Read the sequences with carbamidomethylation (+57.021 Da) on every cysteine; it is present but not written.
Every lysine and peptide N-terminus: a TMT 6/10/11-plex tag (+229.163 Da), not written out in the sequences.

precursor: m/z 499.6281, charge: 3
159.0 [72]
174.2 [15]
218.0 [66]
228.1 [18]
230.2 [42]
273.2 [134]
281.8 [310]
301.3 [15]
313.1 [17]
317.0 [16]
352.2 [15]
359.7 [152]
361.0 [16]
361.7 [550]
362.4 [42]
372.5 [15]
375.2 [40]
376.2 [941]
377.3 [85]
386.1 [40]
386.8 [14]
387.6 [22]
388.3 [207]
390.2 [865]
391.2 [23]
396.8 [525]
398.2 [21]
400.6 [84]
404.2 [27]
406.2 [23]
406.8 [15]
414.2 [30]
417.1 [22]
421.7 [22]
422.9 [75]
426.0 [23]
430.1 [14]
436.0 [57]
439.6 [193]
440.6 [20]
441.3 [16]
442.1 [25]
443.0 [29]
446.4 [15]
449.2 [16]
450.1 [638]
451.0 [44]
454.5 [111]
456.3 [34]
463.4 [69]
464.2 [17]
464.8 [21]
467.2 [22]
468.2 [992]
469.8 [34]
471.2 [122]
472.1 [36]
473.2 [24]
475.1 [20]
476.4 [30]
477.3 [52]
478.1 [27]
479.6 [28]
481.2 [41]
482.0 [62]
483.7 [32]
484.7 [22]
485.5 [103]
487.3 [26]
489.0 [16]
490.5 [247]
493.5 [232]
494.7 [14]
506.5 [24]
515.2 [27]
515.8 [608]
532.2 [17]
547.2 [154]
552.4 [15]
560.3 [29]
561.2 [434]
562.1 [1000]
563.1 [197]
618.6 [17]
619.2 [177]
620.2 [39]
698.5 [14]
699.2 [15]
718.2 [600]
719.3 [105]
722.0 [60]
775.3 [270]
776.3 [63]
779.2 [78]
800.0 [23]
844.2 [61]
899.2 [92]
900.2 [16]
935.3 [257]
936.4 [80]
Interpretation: YILVGCWK [secure]
PTMs: only the fixed ones
Error: -0.1 ppm
Explained intensity: 60%
Cleavages seen: 5 of 7
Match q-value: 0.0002
From protein: Brefeldin A-inhibited guanine nucleotide-exchange protein 3 (Arfgef3, Q3UGY8)
Organism: Mus musculus
Measured neutral mass: 1495.862 Da
Order not fixed by the main ion series: Y1-L3
Ions assigned:
m/z 562.1: y2
m/z 468.2: b6^2
m/z 376.2: y1
m/z 390.2: y4^2
m/z 718.2: b4
m/z 361.7: y3^2
m/z 561.2: b7^2
m/z 775.3: b5
m/z 935.3: b6
m/z 493.5: p-H2O^3
m/z 388.3: b5^2
m/z 563.1: y2 iso1
m/z 439.6: y5^2
m/z 619.2: b3
m/z 359.7: b4^2
m/z 719.3: b4 iso1
m/z 377.3: y1 iso1
m/z 936.4: b6 iso1
m/z 779.2: y4
m/z 776.3: b5 iso1
m/z 620.2: b3 iso1

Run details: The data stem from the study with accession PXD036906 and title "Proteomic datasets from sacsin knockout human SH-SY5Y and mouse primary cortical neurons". The sample under study is from Mus musculus. enzyme=trypsin. Fragmented using CID. MS2 resolution: low (0.5 m/z tolerance).